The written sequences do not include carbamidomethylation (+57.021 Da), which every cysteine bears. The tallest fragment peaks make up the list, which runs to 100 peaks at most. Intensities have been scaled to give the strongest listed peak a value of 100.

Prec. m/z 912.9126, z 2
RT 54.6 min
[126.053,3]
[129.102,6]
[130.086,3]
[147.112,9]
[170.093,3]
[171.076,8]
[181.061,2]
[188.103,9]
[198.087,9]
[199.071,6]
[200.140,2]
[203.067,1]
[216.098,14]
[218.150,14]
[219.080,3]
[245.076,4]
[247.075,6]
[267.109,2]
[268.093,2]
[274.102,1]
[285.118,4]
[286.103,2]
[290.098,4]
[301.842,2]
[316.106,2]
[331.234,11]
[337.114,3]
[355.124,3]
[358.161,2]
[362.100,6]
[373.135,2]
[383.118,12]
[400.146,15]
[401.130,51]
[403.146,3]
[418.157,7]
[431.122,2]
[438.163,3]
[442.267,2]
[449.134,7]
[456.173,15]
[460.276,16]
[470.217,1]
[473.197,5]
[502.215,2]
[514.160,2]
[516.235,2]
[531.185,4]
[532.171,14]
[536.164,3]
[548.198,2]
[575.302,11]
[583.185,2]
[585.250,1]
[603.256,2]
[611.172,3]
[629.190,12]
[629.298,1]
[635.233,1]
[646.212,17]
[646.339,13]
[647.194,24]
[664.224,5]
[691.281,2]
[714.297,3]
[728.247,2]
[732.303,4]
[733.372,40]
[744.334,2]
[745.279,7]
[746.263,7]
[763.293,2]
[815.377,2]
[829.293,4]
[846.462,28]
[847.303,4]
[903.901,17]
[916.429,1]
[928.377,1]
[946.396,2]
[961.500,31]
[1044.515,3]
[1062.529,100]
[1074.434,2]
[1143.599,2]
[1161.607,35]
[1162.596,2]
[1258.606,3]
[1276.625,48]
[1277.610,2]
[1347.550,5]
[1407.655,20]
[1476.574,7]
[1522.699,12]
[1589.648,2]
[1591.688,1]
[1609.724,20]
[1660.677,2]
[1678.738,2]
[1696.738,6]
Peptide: QSSDMDVTDLSADELAK
Certainty: firm
Other candidates: none close
Chemical formula: C73H121N19O33S | Calculated monoisotopic mass: 1823.8095 Da | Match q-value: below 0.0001 | From protein: Threonine dehydratase (SMACR_07383, A0A8S8ZL54) | Residues: 511-527 | Protein's organism: Sordaria macrospora | Order not shown by the fragments: T8-D9
Matched peaks: {"y1-H2O": 129.102, "y1-NH3": 130.086, "y1": 147.112, "a2": 188.103, "b2-H2O": 198.087, "b2-NH3": 199.071, "y2-H2O": 200.140, "int SD": 203.067, "b2": 216.098, "y2": 218.150, "int DM-CO": 219.080, "int DE": 245.076, "int DM": 247.075, "int SAD": 274.102, "b3-H2O": 285.118, "b3-NH3": 286.103, "int SSD": 290.098, "y3": 331.234, "int DEL": 358.161, "int DMD": 362.100, "b4-H2O": 400.146, "b4-NH3": 401.130, "int SADE": 403.146, "b4": 418.157, "y4-H2O": 442.267, "int SDMD": 449.134, "y4": 460.276, "b5-H2O": 531.185, "b5-NH3": 532.171, "y5": 575.302, "b6-H2O": 646.212, "y6": 646.339, "b6-NH3": 647.194, "b6": 664.224, "y7": 733.372, "b7-H2O": 745.279, "b7-NH3": 746.263, "b7": 763.293, "y8": 846.462, "b8-NH3": 847.303, "parent-H2O++": 903.901, "y10-H2O": 1044.515, "y10": 1062.529, "b10-H2O": 1074.434, "y11-H2O": 1143.599, "y11": 1161.607, "y12-H2O": 1258.606, "y12": 1276.625, "b13-H2O": 1347.550, "y13": 1407.655, "b14-H2O": 1476.574, "y14": 1522.699, "b15-H2O": 1589.648, "y15": 1609.724, "y16": 1696.738}

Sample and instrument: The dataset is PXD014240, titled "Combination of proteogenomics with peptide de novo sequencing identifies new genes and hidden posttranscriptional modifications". This sample is of Sordaria macrospora origin. Experimental condition: strain: R19027 (wild type); genotype: wild type; genome: PRJNA391581; material: mycelium; time: 7 days; medium: BMM liquid medium; method: trypsin digestion, pH 8. Digest: trypsin.